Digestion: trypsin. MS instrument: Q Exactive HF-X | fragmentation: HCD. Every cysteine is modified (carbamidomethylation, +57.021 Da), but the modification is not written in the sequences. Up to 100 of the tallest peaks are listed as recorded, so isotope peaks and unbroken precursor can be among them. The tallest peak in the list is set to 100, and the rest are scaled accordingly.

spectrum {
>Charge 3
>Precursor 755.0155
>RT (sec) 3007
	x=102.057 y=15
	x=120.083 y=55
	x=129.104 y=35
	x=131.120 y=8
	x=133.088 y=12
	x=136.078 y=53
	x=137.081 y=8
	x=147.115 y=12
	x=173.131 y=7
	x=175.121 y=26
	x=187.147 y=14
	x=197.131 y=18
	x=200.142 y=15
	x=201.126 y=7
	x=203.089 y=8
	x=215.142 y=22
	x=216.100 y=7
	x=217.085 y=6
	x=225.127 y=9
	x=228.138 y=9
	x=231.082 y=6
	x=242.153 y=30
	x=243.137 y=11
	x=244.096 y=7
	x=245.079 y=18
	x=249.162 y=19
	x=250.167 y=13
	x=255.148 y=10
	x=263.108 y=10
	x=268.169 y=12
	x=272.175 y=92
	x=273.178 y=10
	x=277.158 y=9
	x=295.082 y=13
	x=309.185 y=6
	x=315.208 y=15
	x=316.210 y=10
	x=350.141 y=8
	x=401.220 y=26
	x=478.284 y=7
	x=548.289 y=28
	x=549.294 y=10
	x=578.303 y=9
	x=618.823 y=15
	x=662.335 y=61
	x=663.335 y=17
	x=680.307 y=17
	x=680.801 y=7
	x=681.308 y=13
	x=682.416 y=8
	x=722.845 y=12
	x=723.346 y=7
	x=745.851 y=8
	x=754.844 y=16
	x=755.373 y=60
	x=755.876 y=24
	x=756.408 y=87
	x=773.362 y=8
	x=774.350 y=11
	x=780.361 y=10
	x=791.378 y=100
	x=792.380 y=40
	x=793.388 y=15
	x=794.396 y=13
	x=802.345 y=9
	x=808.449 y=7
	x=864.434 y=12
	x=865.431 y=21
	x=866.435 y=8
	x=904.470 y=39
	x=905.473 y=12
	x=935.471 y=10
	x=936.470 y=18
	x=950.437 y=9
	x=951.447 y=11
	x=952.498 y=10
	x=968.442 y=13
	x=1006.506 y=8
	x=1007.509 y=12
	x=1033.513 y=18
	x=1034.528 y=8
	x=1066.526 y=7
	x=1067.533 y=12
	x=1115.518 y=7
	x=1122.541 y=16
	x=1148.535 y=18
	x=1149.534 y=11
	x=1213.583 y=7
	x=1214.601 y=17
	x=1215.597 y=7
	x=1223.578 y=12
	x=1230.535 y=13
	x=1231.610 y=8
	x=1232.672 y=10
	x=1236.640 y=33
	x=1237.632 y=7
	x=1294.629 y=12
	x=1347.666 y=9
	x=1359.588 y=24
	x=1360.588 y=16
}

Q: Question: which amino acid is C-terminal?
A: Arginine, written R.

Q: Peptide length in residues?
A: Number of residues: 19.

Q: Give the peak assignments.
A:
  175.121 y1
  272.175 y2
  401.220 y3
  548.289 y4
  662.335 y5
  791.378 y6
  904.470 y7
  1033.513 y8
  1148.535 y9
  200.142 b2
  578.303 b5
  780.361 b7
  968.442 b9
  1115.518 b10
  1230.535 b11
  1359.588 b12
  680.307 b12(2+)
  255.148 y2-17
  773.362 y6-18
  774.350 y6-17
  950.437 b9-18
  215.142 int. EI-28
  216.100 int. TN
  217.085 int. DT
  225.127 int. EI-18
  243.137 int. EI
  244.096 int. EN
  245.079 int. DE
  263.108 int. FD
  350.141 int. SFD
  102.057 imm. E
  120.083 imm. F
  136.078 imm. Y
  137.081 imm. Y+i
  273.178 y2+i
  549.294 y4+i
  663.335 y5+i
  792.380 y6+i
  793.388 y6+2i
  794.396 y6+3i
  905.473 y7+i
  1149.534 y9+i
  1360.588 b12+i

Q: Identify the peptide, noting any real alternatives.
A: AKTNYSDTSFDEIENFEPR
Match probability: 0.90